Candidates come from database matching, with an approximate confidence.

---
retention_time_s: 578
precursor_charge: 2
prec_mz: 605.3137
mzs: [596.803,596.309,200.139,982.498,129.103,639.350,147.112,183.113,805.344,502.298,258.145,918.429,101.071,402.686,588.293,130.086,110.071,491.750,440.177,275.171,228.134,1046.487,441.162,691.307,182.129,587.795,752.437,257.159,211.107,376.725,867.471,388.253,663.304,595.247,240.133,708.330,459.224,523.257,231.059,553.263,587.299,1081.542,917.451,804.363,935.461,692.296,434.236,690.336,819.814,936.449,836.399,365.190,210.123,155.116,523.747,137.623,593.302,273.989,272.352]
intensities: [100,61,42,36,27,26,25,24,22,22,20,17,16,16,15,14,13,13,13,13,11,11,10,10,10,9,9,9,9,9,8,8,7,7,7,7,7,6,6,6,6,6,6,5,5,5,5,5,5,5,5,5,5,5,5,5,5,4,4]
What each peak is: 147.112 -> y1, 275.171 -> y2, 388.253 -> y3, 502.298 -> y4, 639.350 -> y5, 752.437 -> y6, 376.725 -> y6^2+, 867.471 -> y7, 434.236 -> y7^2+, 982.498 -> y8, 491.750 -> y8^2+, 1081.542 -> y9, 228.134 -> b2, 708.330 -> b6, 935.461 -> b8, 129.103 -> y1-H2O, 130.086 -> y1-NH3, 257.159 -> y2-H2O, 258.145 -> y2-NH3, 210.123 -> b2-H2O, 211.107 -> b2-NH3, 440.177 -> b4-H2O, 441.162 -> b4-NH3, 553.263 -> b5-H2O, 691.307 -> b6-NH3, 804.363 -> b7-H2O, 805.344 -> b7-NH3, 402.686 -> b7-H2O^2+, 917.451 -> b8-H2O, 918.429 -> b8-NH3, 459.224 -> b8-H2O^2+, 1046.487 -> b9-NH3, 523.257 -> b9-H2O^2+, 523.747 -> b9-NH3^2+, 101.071 -> a1, 200.139 -> a2, 596.309 -> p-H2O^2+, 596.803 -> p-NH3^2+, 231.059 -> int DD, 365.190 -> int LHN, 110.071 -> Imm-H
Best match: QVDDLHNLQK
Conf.: very high
Modified residues: none
Formula: C51H84N16O18
Monoisotopic mass: 1208.6149 Da
Backbone bonds with an ion: 9 of 9
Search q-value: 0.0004
Protein match: Hydroxylamine reductase (hcp, A0A4V1GLL1)
Location: 83-92
Neutral mass: 1208.613 Da
Stretches of unproven order: none

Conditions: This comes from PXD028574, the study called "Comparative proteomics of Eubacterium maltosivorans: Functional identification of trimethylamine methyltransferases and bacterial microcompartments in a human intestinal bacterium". This one is from Eubacterium maltosivorans. Recorded for this sample: material: cells; medium: basal medium with 2.5 g/L peptone and 2.5 g/L yeast extract; time: late exponential phase. Proteins were proteolysed with trypsin. Mass spectrometer Orbitrap Exploris 480, fragmentation HCD.